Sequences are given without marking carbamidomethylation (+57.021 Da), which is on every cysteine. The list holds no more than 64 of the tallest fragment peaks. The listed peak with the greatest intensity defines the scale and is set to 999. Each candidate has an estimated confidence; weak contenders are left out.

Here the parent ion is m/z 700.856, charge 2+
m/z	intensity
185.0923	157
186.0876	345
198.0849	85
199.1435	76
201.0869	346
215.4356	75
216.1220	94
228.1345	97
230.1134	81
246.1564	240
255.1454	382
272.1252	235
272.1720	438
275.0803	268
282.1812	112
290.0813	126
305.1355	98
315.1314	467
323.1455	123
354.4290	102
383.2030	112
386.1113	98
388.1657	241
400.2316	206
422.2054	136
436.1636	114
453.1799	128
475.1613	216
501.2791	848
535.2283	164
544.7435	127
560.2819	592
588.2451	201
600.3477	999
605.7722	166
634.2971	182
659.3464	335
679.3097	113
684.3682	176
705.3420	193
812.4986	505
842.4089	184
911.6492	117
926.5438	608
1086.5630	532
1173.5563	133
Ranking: {"[Carbamyl]-AAECNIVVTQPR": "fairly confident"}
Modified residues: carbamylation on the N-terminus | Formula: C57H97N19O20S | Calculated mass: 1399.6878 Da | Share of listed intensity explained: 56% | Bonds covered: 8 of 11 | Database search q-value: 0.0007 | Protein match: ATP-dependent RNA helicase A (DHX9, Q08211) | Species: Homo sapiens | Measured neutral mass: 1399.697 Da | Residues whose order the peaks leave open: A1-A2, I6-V7, P11-R12
Fragment assignments:
- 186.09: b2
- 199.14: internal VV
- 201.09: internal AE
- 228.13: internal NI
- 230.11: internal TQ
- 255.15: y2-NH3
- 272.17: y2
- 275.08: internal CN
- 290.08: internal EC
- 315.13: b3
- 383.20: y3-NH3
- 388.17: internal CNI
- 400.23: y3
- 475.16: b4
- 501.28: y4
- 600.35: y5
- 812.50: y7
- 926.54: y8

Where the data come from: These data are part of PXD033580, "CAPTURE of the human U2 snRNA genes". The specimen is from Homo sapiens. Experimental condition: strain: HEK293 stably expressing dCas9BAP and BirA; material: crosslinked chromatin; treatment: no guide (dCas9 alone); extract: streptavidin pull-down of biotinylated dCas9 (CAPTURE). Digestion protease: trypsin. Spectra were recorded on Q Exactive using HCD fragmentation.